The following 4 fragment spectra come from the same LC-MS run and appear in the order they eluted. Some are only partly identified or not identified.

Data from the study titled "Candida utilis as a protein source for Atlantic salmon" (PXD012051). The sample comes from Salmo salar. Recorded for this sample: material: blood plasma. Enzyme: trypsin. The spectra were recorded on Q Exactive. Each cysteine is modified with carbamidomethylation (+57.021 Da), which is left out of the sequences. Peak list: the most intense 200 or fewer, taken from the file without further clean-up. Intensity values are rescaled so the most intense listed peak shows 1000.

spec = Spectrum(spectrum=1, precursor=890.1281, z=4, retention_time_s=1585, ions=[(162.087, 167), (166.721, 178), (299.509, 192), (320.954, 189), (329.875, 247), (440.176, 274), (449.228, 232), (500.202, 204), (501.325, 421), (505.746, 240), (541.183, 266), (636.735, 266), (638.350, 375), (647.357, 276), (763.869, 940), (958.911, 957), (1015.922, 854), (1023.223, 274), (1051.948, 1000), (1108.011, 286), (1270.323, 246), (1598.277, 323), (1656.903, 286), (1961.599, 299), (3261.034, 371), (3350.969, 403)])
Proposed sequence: HCDQPSTATNCAIAN[+0.9840]GGCDHECQNNKDGLRR
Chance of being right: 20%
Also possible: HCDQPSTATNCAIANGGCDHECQNNKDGLRR with an M+1 precursor - 10%; HCDQPSTATNCAIANGGCDHECQNN[+0.9840]KDGLRR - 10%; HCDQPSTATNCAIANGGCDHECQN[+0.9840]NKDGLRR - 10%
Ion assignments (first sequence): b8-H2O++ 440.18 | y4 501.33 | b4 541.18 | b11++ 636.74 | y12++ 763.87 | y17++ 1015.92 | y19++ 1108.01

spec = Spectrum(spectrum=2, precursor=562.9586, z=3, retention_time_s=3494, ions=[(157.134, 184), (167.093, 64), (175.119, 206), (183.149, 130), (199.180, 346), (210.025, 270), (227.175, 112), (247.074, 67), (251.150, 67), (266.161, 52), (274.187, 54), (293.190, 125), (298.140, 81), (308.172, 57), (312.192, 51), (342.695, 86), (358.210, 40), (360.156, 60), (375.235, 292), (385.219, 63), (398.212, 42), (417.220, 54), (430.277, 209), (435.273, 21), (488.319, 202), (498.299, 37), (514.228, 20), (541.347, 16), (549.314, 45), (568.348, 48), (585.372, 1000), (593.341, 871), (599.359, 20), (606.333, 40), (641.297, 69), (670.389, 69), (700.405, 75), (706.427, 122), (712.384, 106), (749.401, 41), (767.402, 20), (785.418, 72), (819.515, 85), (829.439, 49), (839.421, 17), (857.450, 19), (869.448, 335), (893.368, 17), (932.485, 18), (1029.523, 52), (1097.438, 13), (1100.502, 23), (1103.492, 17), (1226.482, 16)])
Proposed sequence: no confident match

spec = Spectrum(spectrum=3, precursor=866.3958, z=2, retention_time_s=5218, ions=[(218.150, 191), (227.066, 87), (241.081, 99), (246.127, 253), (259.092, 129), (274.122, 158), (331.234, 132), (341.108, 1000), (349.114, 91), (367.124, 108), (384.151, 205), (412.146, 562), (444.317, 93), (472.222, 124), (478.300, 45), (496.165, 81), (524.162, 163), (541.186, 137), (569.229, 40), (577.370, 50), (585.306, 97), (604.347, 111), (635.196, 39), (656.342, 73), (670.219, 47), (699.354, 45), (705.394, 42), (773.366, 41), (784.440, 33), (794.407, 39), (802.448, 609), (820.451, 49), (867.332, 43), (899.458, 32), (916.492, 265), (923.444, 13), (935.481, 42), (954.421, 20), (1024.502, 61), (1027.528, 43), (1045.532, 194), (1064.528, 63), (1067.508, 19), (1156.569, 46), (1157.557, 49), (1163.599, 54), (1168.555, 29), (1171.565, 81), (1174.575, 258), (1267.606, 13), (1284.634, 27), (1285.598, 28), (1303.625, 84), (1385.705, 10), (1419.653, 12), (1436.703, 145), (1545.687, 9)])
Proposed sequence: QDNAEEENPTCLLAK
Chance of being right: 99%
Modified residues: only the fixed ones
Calculated monoisotopic mass: 1730.7781 Da
Source protein: Apolipoprotein B-100 isoform X1 (apobb.1, A0A1S3M8X5)
Ion assignments: y2 218.15 | b2-NH3 227.07 | int EE-H2O 241.08 | int CL-CO 246.13 | int EE 259.09 | int CL 274.12 | y3 331.23 | b3-NH3 341.11 | b4-NH3 412.15 | y4 444.32 | int PTCL 472.22 | b5-NH3 541.19 | int PTCLL 585.31 | y5 604.35 | int PTCLLA 656.34 | y6 705.39 | y7-H2O 784.44 | y7 802.45 | y8-NH3 899.46 | y8 916.49 | y9-H2O 1027.53 | y9 1045.53 | y10-H2O 1156.57 | y10-NH3 1157.56 | y10 1174.58 | y11-H2O 1285.60 | y11 1303.63

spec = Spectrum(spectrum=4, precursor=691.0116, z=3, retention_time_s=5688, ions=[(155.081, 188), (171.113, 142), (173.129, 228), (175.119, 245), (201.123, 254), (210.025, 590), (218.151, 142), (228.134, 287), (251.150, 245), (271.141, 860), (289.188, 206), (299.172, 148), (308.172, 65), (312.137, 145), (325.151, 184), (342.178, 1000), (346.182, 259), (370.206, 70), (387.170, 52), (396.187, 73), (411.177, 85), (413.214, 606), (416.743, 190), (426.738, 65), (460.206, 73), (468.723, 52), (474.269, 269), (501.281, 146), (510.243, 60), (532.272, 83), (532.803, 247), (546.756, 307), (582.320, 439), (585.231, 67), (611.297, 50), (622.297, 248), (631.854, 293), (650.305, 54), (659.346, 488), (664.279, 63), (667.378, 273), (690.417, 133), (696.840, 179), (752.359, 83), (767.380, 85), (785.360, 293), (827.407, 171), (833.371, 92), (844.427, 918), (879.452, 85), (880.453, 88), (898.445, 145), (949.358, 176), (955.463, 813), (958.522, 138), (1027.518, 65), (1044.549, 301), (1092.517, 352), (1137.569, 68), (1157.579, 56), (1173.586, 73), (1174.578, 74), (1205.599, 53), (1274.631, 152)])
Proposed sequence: [+43.0058]-VQAAVGPMTESLGQGQGQAAK
Chance of being right: 90%
Modified residues: carbamylation on the N-terminus
Calculated monoisotopic mass: 2070.0164 Da
Source protein: Apolipoprotein A-II (LOC106605687, A0A1S3RYP1)
Ion assignments: int GP 155.08 | int AV 171.11 | y2-NH3 201.12 | y2 218.15 | int AVG 228.13 | b2 271.14 | y3 289.19 | int LGQ 299.17 | b3-NH3 325.15 | b3 342.18 | int QAAV 370.21 | int GPMT 387.17 | b4-NH3 396.19 | b4 413.21 | y5 474.27 | y7 659.35 | y9-NH3 827.41 | y9 844.43 | b9 898.45 | y11-NH3 1027.52 | y11 1044.55 | y12 1173.59 | y13 1274.63